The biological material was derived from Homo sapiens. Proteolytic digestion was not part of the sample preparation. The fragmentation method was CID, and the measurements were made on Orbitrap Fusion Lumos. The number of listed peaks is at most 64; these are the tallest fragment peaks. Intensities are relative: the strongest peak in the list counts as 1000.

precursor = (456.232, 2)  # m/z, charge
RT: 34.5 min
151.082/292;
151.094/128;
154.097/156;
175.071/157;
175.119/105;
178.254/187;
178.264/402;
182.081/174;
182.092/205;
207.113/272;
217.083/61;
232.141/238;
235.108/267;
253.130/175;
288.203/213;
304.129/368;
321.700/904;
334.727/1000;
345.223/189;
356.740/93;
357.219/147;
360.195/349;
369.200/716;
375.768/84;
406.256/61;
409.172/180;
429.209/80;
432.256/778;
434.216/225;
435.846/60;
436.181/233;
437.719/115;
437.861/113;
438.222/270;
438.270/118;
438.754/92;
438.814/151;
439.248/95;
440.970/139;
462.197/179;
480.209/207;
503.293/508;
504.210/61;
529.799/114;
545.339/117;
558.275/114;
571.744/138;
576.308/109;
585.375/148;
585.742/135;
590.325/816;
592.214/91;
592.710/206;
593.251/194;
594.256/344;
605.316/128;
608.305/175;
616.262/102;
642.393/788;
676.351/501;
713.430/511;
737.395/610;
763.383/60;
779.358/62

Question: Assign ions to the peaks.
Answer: y1 +R at 175.119, y2 +G at 232.141, y3 +L at 345.223, y4 +S at 432.256, y5 +A at 503.293, y6 +S at 590.325, y7 +F at 737.395, y7^2 at 369.200, b2 +SS at 175.071, b4 +FS at 409.172, b5 +A at 480.209, y7-18^2 at 360.195, b3-18 at 304.129, b5-18 at 462.197

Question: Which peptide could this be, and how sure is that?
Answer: SSFSASLGR - secure

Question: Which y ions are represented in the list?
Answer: y1, y2, y3, y4, y5, y6 and y7.